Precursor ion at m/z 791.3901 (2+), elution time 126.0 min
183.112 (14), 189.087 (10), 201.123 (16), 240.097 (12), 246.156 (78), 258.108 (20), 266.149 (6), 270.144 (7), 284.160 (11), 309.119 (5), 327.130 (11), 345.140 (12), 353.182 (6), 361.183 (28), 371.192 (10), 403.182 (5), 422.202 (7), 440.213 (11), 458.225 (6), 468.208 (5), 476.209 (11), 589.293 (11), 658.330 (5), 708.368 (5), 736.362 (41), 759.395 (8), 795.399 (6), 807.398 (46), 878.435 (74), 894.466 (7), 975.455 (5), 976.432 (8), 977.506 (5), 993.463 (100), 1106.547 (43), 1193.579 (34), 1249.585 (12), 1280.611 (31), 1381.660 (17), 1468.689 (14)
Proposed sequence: ISTSSIDAAFLDDAR, confident
Formula: C67H108N18O26
Precursor error: -1.6 ppm
Bond coverage: 13 of 14
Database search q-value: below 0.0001
Protein match: Carboxyl-terminal protease (ctpA-1, Q8KD83)
Residues: 173-187
Observed mass: 1580.766 Da
Order taken from the database: A14-R15
Annotated peaks: 183.11 (b_2-H2O); 189.09 (int. ST); 201.12 (b_2); 246.16 (y_2); 258.11 (int. DAA); 284.16 (b_3-H2O); 361.18 (y_3); 371.19 (b_4-H2O); 403.18 (int. SSID); 458.23 (b_5-H2O); 476.21 (y_4); 589.29 (y_5); 736.36 (y_6); 807.40 (y_7); 878.44 (y_8); 975.46 (y_9-H2O); 976.43 (y_9-NH3); 993.46 (y_9); 1106.55 (y_10); 1193.58 (y_11); 1280.61 (y_12); 1381.66 (y_13); 1468.69 (y_14)

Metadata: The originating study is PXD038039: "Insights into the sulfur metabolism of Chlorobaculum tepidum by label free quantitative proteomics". Taxon: Chlorobaculum tepidum TLS. Sample conditions: material: whole cell lysate; time: 20 hours post incubation. Proteins were digested with trypsin. Method used for fragmentation: HCD.